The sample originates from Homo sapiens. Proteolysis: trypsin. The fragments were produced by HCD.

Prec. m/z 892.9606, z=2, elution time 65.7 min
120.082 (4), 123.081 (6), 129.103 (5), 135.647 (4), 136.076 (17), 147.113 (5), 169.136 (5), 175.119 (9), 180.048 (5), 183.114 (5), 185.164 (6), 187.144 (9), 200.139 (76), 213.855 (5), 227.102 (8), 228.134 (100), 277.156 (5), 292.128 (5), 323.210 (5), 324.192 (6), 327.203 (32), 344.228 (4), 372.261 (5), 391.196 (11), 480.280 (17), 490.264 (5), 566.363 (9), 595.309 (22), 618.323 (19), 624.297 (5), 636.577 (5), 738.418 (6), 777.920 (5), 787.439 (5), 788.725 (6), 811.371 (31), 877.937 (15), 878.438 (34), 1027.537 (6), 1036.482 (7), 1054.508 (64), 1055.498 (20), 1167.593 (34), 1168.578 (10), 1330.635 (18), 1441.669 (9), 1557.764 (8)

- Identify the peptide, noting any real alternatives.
  #1 NIVQYLGSVSEN[Deamidated]GYIK [very high]

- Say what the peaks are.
  y1-18 at 129.103; immonium Y at 136.076; y1 at 147.113; a2 at 200.139; b2 at 228.134; internal-YL at 277.156; internal-QY at 292.128; b3 at 327.203; internal-VQY at 391.196; y4 at 480.280; y5 at 595.309; b5 at 618.323; y7 at 811.371; y10-18 at 1036.482; y10 at 1054.508; y11 at 1167.593; y12 at 1330.635; y13-17 at 1441.669; y14 at 1557.764

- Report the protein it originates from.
  Mitogen-activated protein kinase kinase kinase 15 (MAP3K15, Q6ZN16), residues 708 to 723.